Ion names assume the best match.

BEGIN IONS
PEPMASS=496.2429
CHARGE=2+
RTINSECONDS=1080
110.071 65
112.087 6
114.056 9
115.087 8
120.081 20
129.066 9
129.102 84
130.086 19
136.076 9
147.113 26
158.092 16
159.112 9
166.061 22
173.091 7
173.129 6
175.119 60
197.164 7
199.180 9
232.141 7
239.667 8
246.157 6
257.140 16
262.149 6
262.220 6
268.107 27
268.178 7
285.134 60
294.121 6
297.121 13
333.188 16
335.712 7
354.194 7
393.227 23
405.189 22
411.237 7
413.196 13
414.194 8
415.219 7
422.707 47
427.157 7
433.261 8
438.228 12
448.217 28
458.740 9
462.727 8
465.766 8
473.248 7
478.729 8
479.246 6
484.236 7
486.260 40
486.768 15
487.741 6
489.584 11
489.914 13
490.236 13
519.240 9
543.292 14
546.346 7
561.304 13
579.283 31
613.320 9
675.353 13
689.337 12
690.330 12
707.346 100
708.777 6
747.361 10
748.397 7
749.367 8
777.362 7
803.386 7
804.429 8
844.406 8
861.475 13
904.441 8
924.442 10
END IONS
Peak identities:
110.071	H immonium
112.087	R-NH3 immonium
120.081	F immonium
158.092	y1-NH3+
175.119	y1+
257.140	a2+
285.134	b2+
393.227	y3+
413.196	b3+
414.194	y7-NH3++
422.707	y7++
484.236	b4+
490.236	y4-H2O+
579.283	y5+
689.337	y6-H2O+
690.330	y6-NH3+
707.346	y6+
844.406	y7+
Match: FHQADAFR
Estimated confidence: almost certain
Other possibilities: nothing close
Chemical formula: C45H62N14O12
Theoretical neutral mass: 990.4672 Da
Mass error: +4.1 ppm
Bonds covered: 6 of 7
Stretches of unproven order: A6-F7

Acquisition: The study covers Homo sapiens and Mus musculus. The study asks what sacsin, the protein lost in the neurodegenerative ataxia ARSACS, does in neurons. Endogenous sacsin was immunoprecipitated from SH-SY5Y cells differentiated into neurons, with SACS knockout cells as the negative control, to find its interactors. Label-free proteomics compared cerebella of 5-month-old Sacs knockout and wild-type mice (3 each, each injected twice). Sample details: strain: C57BL/6; material: cerebellum; genotype: Sacs knockout; extract: whole tissue lysate (8 M urea); method: Orbitrap Exploris 480. Proteolysis: trypsin. Precursor fragmentation: HCD.